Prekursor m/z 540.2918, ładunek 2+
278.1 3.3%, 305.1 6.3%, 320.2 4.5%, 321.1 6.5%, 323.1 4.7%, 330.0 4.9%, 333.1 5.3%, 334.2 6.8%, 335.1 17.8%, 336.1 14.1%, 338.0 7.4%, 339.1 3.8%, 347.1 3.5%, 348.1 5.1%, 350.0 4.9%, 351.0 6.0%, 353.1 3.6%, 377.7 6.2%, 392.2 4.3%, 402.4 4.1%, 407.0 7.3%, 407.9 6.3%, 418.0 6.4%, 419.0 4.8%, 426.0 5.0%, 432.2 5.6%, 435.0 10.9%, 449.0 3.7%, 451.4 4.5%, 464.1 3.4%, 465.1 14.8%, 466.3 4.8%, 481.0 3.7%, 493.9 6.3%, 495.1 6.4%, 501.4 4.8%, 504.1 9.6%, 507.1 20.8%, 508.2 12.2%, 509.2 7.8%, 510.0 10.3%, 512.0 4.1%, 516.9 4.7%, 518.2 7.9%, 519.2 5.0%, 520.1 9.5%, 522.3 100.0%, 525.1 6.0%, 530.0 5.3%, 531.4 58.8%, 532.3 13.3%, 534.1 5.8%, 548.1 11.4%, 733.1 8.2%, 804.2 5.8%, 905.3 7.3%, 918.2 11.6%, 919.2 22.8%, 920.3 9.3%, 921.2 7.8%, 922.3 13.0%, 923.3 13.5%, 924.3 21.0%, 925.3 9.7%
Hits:
1) [TMTpro]-NEANATR (0.90)
Mods: a TMTpro tag on the N-terminus; Mass error: -0.1 ppm; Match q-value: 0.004; Precursor neutral mass: 1078.569 Da; Residues the ladder does not order: N1-E2, A3-N4
Assigned peaks: 330.0 -> y3-NH3, 347.1 -> y3, 520.1 -> a2, 531.4 -> prec-H2O^2+, 548.1 -> b2, 733.1 -> b4, 804.2 -> b5, 905.3 -> b6

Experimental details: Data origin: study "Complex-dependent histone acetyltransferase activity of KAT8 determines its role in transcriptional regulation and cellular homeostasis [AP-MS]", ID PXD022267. The material is from Homo sapiens. Recorded for this sample: strain: THP-1; material: cells, anti-FLAG immunoprecipitate; treatment: anti-FLAG pull-down; mixed bait: parental, FLAG-KANSL2, FLAG-KANSL3, FLAG-KAT8. Protein digestion was performed with trypsin. MS/MS on Orbitrap Fusion Lumos, fragmentation by CID. Low-resolution MS/MS; allow 0.5 m/z on fragment masses.